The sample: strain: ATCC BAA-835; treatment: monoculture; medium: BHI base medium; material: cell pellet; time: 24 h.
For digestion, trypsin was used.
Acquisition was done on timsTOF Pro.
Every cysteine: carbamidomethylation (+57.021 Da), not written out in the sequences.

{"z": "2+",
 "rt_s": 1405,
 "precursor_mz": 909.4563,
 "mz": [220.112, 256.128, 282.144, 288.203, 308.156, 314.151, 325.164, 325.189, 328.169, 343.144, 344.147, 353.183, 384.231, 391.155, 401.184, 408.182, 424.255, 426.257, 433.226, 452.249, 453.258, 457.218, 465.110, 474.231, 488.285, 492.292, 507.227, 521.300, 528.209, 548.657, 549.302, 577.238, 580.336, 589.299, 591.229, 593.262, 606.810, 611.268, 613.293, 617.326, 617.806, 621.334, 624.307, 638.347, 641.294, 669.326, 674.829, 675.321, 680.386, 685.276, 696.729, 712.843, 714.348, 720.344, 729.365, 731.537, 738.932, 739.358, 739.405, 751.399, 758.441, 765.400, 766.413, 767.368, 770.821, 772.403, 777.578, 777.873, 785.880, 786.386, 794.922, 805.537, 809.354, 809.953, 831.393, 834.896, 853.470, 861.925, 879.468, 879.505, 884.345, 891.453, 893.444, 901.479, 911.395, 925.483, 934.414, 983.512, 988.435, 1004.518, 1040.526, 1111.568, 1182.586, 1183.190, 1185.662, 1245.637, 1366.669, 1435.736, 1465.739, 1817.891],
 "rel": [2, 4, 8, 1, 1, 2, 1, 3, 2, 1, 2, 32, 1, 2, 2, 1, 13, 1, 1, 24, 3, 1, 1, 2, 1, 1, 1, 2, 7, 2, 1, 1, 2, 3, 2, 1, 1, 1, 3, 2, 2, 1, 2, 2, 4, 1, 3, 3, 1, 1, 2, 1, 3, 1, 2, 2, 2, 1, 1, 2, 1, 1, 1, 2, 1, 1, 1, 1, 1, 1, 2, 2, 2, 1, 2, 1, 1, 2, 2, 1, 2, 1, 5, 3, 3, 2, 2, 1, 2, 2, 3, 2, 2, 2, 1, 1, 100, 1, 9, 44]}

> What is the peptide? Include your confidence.
1. (pyro)-QVAAVPGTAFGASGEGFLR 0.99

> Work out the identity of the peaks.
256.128 → internal PGT
282.144 → b3
288.203 → y2
325.189 → a4
353.183 → b4
424.255 → a5
452.249 → b5
474.231 → internal PGTAF
492.292 → y4
549.302 → b6
589.299 → b7-NH3
606.810 → y12++
621.334 → y5
674.829 → y14-H2O++
675.321 → y14-NH3++
765.400 → y7
893.444 → y9
925.483 → b10
1040.526 → y10
1111.568 → y11
1366.669 → y14
1465.739 → y15

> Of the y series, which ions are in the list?
y2, y4, y5, y7, y9, y10, y11, y12, y14 and y15.